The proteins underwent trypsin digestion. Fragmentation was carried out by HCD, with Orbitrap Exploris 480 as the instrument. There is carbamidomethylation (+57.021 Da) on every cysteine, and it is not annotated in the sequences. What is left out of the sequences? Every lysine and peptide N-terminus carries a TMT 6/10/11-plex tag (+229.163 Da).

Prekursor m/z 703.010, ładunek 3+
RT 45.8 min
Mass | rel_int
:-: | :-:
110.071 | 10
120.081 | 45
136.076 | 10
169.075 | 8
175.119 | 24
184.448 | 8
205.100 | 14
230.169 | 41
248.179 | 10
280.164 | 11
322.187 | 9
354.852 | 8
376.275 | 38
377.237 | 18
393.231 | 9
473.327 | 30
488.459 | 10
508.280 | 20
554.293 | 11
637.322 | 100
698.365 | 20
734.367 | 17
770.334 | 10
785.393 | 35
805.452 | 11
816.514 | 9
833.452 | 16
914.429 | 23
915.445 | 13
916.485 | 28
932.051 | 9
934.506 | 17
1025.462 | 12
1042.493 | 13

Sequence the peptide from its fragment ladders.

Precursor at m/z 703.010 and 3+, hence neutral mass 2106.008 Da.

y fragments, read from the C-terminus, starting with one water and one proton (19.018):
y1 175.119: +156.101 = R
y2 322.187: +147.068 = F
y3 393.231: +71.044 = A
y? 698.365: +305.134 = residues left unassigned
y? 785.393: +87.028 = S
y? 914.429: +129.036 = E
y? 1042.493: +128.064 = Q
From the final y ion to the full peptide (MH+): 1064.52 = residues left unassigned

b ions read from the N-terminal end; the starting point is a proton (1.007):
b1 377.237: +376.230 = F with the terminal +229.16
b2 508.280: +131.043 = M
b3 637.322: +129.042 = E
b4 734.367: +97.045 = P
b5 833.452: +99.085 = V
b6 934.506: +101.054 = T

b 934.506 plus y 1042.493 differs from the neutral mass plus two protons by 131.02 = M

That gives FMEPVTMQES{305.134}AFR; these steps do not settle the rest.

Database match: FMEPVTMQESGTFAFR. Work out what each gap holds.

305.134 = GTF (calculated 305.138)
Peptide mass: 2106.012 Da (calculated).

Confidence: 0.99
Ion assignments: 175.12 [y1], 322.19 [y2], 393.23 [y3], 698.37 [y6], 785.39 [y7], 914.43 [y8], 1042.49 [y9], 377.24 [b1], 508.28 [b2], 637.32 [b3], 734.37 [b4], 833.45 [b5], 934.51 [b6], 1025.46 [y9-17], 916.49 [b6-18], 805.45 [a5], 120.08 [Imm-F], 230.17 [cleaved tag]